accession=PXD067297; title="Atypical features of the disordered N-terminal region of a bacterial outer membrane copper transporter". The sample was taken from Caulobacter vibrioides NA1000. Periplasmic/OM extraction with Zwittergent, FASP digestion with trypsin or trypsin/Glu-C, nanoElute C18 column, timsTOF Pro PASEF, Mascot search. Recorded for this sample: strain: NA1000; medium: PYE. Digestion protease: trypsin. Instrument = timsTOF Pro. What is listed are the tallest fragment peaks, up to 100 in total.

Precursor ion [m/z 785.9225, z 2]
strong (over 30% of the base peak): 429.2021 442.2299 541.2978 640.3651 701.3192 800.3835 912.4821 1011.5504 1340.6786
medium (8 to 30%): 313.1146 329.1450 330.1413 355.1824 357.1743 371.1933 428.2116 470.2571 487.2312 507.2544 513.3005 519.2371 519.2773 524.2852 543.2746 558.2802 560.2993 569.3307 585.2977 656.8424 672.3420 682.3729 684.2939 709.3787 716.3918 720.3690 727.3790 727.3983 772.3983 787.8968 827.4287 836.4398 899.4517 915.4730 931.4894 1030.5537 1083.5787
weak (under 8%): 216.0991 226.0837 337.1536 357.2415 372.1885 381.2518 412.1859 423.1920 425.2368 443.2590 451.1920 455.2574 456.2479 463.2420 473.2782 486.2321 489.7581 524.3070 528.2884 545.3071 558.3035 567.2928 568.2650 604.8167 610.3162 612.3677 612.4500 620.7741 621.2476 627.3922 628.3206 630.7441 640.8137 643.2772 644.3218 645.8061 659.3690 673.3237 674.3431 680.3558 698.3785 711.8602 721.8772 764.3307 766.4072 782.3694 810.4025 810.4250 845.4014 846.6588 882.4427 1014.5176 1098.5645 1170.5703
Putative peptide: AVADALVSQGVSQNVL
Posterior probability: 99%
Could also be: n/a
Precursor error: -3.7 ppm; Explained intensity: 42%; Cleavages seen: 10 of 15; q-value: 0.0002; From protein: Outer membrane protein (CCNA_03609, A0A0H3CCM9); Residues: 354-369; Protein's organism: Caulobacter vibrioides; Residues the ladder does not order: A1-D4, Q13-N14, V15-L16
Labelled peaks: 330.1413 -> int(SQN) | 357.1743 -> b4 | 371.1933 -> int(ADAL) | 372.1885 -> int(VSQG) | 428.2116 -> b5 | 455.2574 -> y4-H2O | 456.2479 -> y4-NH3 | 473.2782 -> y4 | 513.3005 -> a6 | 541.2978 -> b6 | 543.2746 -> y5-NH3 | 560.2993 -> y5 | 612.3677 -> a7 | 640.3651 -> b7 | 659.3690 -> y6 | 698.3785 -> y7-H2O | 709.3787 -> b8-H2O | 716.3918 -> y7 | 727.3983 -> b8 | 827.4287 -> y8-NH3 | 912.4821 -> b10 | 931.4894 -> y9 | 1011.5504 -> b11 | 1030.5537 -> y10 | 1098.5645 -> b12 | 1340.6786 -> b14